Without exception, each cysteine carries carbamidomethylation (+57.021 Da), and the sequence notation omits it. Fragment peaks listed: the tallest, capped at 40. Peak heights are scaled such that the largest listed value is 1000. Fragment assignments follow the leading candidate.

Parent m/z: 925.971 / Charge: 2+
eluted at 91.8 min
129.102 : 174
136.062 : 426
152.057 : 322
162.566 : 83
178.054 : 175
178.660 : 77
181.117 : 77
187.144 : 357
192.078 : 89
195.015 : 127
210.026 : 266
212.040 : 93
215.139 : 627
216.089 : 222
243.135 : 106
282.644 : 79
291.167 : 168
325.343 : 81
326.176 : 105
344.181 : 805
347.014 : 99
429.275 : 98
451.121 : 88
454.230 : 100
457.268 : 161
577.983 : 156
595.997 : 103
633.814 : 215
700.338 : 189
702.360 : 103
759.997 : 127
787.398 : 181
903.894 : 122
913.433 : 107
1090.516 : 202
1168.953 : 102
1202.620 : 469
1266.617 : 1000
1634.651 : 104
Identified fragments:
ion	m/z
y1-18	129.102
a2	187.144
b2	215.139
internal LE	243.135
y3	291.167
b3-18	326.176
b3	344.181
a4	429.275
b4	457.268
y11(2+)	633.814
y6	700.338
y8	913.433
y11-64	1202.620
y11	1266.617
Interpretation: TLEIQPQQNVYM[+15.9949]VSGK (confidence 90%)
Chemical formula: C80H131N21O27S; Explained intensity: 56%; Measured neutral mass: 1849.927 Da; Order taken from the database: T1-L2, P6-Q8, N9-V10, Y11-V13, S14-K16

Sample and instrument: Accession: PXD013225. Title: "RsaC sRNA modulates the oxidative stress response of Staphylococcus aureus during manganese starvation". Taxon: Staphylococcus aureus. Conditions of this sample: material: cytoplasmic proteins; method: label-free nanoLC-MS/MS. Digestion enzyme: trypsin.